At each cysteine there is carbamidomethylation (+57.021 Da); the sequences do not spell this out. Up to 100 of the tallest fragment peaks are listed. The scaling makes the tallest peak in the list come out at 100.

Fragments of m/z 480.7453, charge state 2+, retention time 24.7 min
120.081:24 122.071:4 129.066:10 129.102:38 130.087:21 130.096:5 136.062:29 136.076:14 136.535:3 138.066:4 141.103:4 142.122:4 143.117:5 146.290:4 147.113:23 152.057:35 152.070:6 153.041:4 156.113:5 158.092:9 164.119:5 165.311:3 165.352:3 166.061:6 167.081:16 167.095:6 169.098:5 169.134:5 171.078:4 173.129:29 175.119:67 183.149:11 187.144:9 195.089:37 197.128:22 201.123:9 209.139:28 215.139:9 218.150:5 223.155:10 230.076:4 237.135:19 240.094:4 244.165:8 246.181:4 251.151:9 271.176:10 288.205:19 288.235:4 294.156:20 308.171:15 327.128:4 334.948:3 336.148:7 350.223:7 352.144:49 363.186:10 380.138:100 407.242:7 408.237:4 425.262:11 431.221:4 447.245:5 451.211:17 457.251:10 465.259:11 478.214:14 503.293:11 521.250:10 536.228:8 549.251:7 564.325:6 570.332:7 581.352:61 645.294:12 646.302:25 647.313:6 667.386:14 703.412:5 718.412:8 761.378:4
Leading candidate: [-17.0265]-QMHVGHLR
Estimated probability: 99%
Other possibilities: none
Modified residues: cyclisation to pyroglutamate on the N-terminus
Molecular formula: C41H65N15O10S
Intensity explained: 36%
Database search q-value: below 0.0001
Protein match: Arginine--tRNA ligase (argS, B4ETN5)
Protein's organism: Proteus mirabilis
Neutral mass: 959.476 Da
Residues the ladder does not order: Q1-M2, V4-G5
Peak assignments:
* 380.138 = b3
* 175.119 = y1
* 581.352 = y5
* 352.144 = a3
* 294.156 = internal HVG
* 288.205 = y2
* 308.171 = internal GHL
* 425.262 = y3
* 465.259 = y4-NH3
* 271.176 = y2-NH3
* 158.092 = y1-NH3
* 718.412 = y6
* 536.228 = b5
* 407.242 = internal VGHL
* 564.325 = y5-NH3
* 408.237 = y3-NH3

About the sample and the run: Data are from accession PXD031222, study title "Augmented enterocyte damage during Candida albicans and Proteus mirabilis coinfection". Species in the dataset: Candida albicans and Proteus mirabilis HI4320. The digest was prepared with trypsin. Analysis was carried out on Q Exactive HF.